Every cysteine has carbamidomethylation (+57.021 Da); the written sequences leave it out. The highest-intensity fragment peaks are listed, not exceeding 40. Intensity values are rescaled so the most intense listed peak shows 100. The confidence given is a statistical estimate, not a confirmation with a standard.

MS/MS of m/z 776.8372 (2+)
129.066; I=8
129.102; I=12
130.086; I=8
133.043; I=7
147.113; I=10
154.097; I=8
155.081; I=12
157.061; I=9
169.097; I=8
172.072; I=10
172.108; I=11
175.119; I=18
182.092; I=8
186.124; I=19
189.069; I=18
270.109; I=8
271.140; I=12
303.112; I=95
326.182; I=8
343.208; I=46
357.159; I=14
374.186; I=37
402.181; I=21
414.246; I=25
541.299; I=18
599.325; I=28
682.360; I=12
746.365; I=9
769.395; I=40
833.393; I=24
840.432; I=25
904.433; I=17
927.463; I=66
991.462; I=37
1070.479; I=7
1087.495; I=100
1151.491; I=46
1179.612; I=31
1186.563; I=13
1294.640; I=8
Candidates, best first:
1. MGNVCSASM[+15.9949]GQAPAR - confident, 99%
Mods: oxidation on M9
Formula: C59H101N21O22S3
Calculated mass: 1551.6592 Da
Error: +0.4 ppm
Source protein: acetyl-CoA C-acetyltransferase (LOC118276445, A0A2H1V442)
Location: 85-99
Neutral mass: 1551.660 Da
Specificity: one end was not made by the enzyme
Stretches of unproven order: M1-G2, G10-Q11, P13-A14
Fragment assignments: Imm-C(cam) = 133.043 | int AP = 169.097 | int GN = 172.072 | y1 = 175.119 | b2 = 189.069 | int GNV = 271.140 | b3 = 303.112 | y3-NH3 = 326.182 | y3 = 343.208 | a4 = 374.186 | b4 = 402.181 | y4 = 414.246 | y6 = 599.325 | y7-CH4SO = 682.360 | y7 = 746.365 | y8-CH4SO = 769.395 | y8 = 833.393 | y9-CH4SO = 840.432 | y9 = 904.433 | y10-CH4SO = 927.463 | y10 = 991.462 | y11-CH4SO = 1087.495 | y11 = 1151.491 | y12-CH4SO = 1186.563

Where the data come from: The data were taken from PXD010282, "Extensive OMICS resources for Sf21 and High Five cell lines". The study's record names Spodoptera frugiperda and Trichoplusia ni. Recorded for this sample: strain: Sf21; material: cells; extract: tryptic peptides, high pH reversed-phase prefractionated; method: MaxQuant Andromeda peak list, HCD FTMS. Enzyme used for proteolysis: trypsin. Note that fragments of known charge are reported as if singly charged.